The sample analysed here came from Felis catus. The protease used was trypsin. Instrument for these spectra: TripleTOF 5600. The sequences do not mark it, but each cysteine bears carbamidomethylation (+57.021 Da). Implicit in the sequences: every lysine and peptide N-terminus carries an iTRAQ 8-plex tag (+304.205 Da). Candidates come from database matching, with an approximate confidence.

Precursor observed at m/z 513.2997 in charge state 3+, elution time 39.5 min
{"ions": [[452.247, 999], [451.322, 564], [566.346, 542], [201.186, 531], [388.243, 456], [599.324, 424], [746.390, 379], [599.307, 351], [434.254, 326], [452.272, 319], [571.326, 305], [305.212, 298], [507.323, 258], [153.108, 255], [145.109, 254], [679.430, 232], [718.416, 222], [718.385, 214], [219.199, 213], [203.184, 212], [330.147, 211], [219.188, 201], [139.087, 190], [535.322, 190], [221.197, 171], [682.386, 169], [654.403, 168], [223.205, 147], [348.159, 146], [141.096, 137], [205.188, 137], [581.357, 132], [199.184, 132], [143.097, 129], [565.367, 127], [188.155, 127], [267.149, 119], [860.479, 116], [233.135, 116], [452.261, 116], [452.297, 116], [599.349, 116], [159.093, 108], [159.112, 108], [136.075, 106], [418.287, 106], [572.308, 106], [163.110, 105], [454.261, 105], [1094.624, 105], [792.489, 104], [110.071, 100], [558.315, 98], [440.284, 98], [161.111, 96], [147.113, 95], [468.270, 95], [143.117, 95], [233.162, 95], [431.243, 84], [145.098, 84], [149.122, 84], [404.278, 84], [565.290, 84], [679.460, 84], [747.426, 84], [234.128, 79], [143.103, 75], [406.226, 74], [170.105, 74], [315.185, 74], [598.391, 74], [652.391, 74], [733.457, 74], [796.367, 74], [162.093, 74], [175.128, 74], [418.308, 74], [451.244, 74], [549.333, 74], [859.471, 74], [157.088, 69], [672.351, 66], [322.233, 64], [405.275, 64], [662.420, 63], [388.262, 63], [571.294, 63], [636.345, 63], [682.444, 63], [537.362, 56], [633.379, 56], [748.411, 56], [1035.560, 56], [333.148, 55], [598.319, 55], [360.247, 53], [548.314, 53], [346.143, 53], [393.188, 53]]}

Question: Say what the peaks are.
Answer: 451.322: y1 +K; 566.346: y2 +D; 679.430: y3 +I; 452.247: b1 +M[Oxidation]; 599.324: b2 +F; 746.390: b3 +F; 859.471: b4 +L; 388.243: y4-NH3++; 535.322: y6-NH3++; 682.386: b3-CH4SO; 571.326: a2; 718.385: a3; 305.212: intact tag

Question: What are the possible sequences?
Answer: M[Oxidation]FFLIDK, probability 98%

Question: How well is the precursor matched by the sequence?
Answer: The theoretical m/z is 513.3018, which gives an error of -4.1 ppm.

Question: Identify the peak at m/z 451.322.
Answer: The peak at m/z 451.322 is y1: the last residue (K), charge 1+.